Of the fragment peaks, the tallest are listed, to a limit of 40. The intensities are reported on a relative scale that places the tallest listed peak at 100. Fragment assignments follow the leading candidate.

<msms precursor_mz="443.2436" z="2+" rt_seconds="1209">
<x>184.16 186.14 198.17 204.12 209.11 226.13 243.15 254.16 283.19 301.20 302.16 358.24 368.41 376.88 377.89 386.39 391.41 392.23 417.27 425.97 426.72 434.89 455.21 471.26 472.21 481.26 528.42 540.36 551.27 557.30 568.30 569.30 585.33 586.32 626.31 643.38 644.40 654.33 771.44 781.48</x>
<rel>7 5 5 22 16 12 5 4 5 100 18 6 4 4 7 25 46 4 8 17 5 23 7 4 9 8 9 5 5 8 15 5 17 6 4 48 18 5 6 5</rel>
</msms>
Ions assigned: 204.12 y2 +GK, 301.20 y3 +P, 528.42 y5 +NI, 643.38 y6 +D, 771.44 y7 +K, 386.39 y7++, 243.15 b2 +NK, 358.24 b3 +D, 472.21 b4 +N, 585.33 b5 +I, 186.14 y2-H2O, 283.19 y3-H2O, 626.31 y6-NH3, 226.13 b2-NH3, 455.21 b4-NH3, 568.30 b5-NH3, 557.30 a5, 569.30 b5-NH3 iso1, 586.32 b5 iso1, 644.40 y6 iso1
Proposed peptide: NKDNIPGK
Probability correct: 99%
Theoretical neutral mass: 884.4716 Da | Backbone bonds with an ion: 6 of 7 | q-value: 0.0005 | Measured neutral mass: 884.473 Da

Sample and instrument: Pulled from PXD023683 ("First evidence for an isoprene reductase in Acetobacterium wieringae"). The sample: organism: enrichment culture (Acetobacterium wieringae and Comamonas sp.); material: cells; medium: H2/bicarbonate minimal medium; treatment: no isoprene; time: 10 days. The sample was digested using trypsin. Instrument: Orbitrap Fusion Lumos (fragmentation by HCD). Fragment m/z values are accurate only to about 0.5.